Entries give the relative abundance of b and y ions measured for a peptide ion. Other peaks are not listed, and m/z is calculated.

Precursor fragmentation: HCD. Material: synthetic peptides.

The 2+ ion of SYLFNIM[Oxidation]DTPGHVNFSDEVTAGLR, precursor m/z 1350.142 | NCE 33
175.119 67 y(1)
251.103 84 b(2)
288.203 23 y(2)
345.224 35 y(3)
364.187 100 b(3)
416.262 31 y(4)
517.309 26 y(5)
616.378 30 y(6)
738.382 23 b(6)
745.420 73 y(7)
947.479 27 y(9)
1208.591 92 y(11)
1307.659 64 y(12)
1598.792 66 y(15)

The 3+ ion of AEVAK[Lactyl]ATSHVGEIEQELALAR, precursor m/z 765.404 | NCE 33
175.119 25 y(1)
201.087 100 b(2)
246.156 20 y(2)
300.155 45 b(3)
359.240 21 y(3)
371.193 19 b(4)
372.200 5 b(7)++
430.277 30 y(4)
533.780 2 b(10)++
543.361 36 y(5)
562.291 2 b(11)++
571.309 6 b(5)
626.812 7 b(12)++
642.346 4 b(6)
672.404 31 y(6)
732.894 19 y(13)++
743.393 3 b(7)
776.410 8 y(14)++
800.462 47 y(7)
826.934 12 y(15)++
862.452 34 y(16)++
876.426 2 b(16)++
929.505 52 y(8)
962.510 33 y(17)++
967.484 6 b(9)
998.029 58 y(18)++
1042.589 20 y(9)
1047.563 27 y(19)++
1066.553 12 b(10)
1123.574 5 b(11)
1171.632 11 y(10)
1228.653 81 y(11)
1252.617 29 b(12)
1327.722 35 y(12)
1365.701 9 b(13)
1464.781 9 y(13)
1494.743 5 b(14)
1551.812 6 y(14)
1652.860 4 y(15)

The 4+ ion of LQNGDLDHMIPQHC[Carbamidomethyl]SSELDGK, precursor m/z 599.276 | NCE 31
147.113 21 y(1)
204.134 100 y(2)
242.150 64 b(2)
281.148 4 y(5)++
319.161 16 y(3)
356.193 4 b(3)
432.245 12 y(4)
447.209 8 b(8)++
448.195 2 y(8)++
516.724 22 y(9)++
528.241 2 b(5)
546.917 1 y(14)+++
561.288 6 y(5)
580.754 4 y(10)++
617.798 3 b(11)++
622.954 2 y(16)+++
629.280 61 y(11)++
641.325 3 b(6)
648.320 7 y(6)
661.296 17 y(17)+++
680.303 16 y(18)+++
718.318 94 y(19)+++
749.997 24 b(20)+++
761.004 10 y(20)+++
819.872 6 y(14)++
873.888 1 b(15)++
877.385 16 y(15)++
893.411 3 b(8)
895.383 30 y(8)
933.927 2 y(16)++
991.441 4 y(17)++
1019.951 5 y(18)++
1024.452 4 b(9)
1032.442 16 y(9)
1038.467 1 b(18)++
1137.536 4 b(10)
1234.589 1 b(11)
1257.553 6 y(11)

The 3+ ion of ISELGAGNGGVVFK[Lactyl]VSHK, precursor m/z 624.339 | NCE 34
147.113 18 y(1)
201.123 41 b(2)
284.172 16 y(2)
330.166 48 b(3)
371.204 59 y(3)
409.232 6 y(6)++
443.250 6 b(4)
458.766 9 y(7)++
470.272 40 y(4)
565.322 8 y(10)++
622.343 6 y(11)++
650.854 20 y(12)++
670.388 41 y(5)
686.373 18 y(13)++
714.883 49 y(14)++
771.425 12 y(15)++
817.457 100 y(6)
879.463 9 y(17)++
916.525 95 y(7)
1015.594 19 y(8)
1072.615 27 y(9)
1129.636 48 y(10)
1243.679 13 y(11)
1300.701 30 y(12)
1371.738 5 y(13)
1428.759 9 y(14)

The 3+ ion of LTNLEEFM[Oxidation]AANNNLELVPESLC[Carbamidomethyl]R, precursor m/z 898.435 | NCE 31
175.119 26 y(1)
215.139 100 b(2)
329.182 15 b(3)
430.718 3 y(7)++
442.266 20 b(4)
571.309 14 b(5)
700.351 25 b(6)
847.420 8 b(7)
860.429 10 y(7)
994.455 7 b(8)
1061.998 4 y(18)++
1065.492 9 b(9)
1102.556 11 y(9)
1126.520 3 y(19)++
1136.529 5 b(10)
1215.640 4 y(10)
1240.083 17 y(21)++
1443.726 1 y(12)
1478.658 9 b(13)
1591.742 4 b(14)